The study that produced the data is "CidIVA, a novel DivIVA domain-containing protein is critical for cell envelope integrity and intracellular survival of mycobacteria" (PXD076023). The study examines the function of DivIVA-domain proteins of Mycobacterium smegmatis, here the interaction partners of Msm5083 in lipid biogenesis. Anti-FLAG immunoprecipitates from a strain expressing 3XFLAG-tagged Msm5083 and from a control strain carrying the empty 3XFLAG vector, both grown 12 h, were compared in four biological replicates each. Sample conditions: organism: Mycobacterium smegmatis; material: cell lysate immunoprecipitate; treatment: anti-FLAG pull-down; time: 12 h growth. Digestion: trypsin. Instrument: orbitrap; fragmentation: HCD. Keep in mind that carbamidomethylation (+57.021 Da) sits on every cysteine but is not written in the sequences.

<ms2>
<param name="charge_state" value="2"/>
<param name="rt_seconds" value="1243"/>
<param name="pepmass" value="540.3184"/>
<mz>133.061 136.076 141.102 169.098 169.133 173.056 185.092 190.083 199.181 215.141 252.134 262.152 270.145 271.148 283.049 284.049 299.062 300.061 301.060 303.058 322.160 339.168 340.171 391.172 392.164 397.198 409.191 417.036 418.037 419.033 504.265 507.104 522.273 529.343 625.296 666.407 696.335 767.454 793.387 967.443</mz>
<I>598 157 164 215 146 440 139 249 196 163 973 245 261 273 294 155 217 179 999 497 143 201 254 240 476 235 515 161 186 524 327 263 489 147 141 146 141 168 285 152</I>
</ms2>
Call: AGIATHLAAVR [0.90]
Molecular formula: C47H82N16O13
Monoisotopic mass: 1078.6247 Da
Explained intensity: 4%
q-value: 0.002
Order not shown by the fragments: A1-A4, L7-R11
Explained peaks:
529.343 y5
666.407 y6
767.454 y7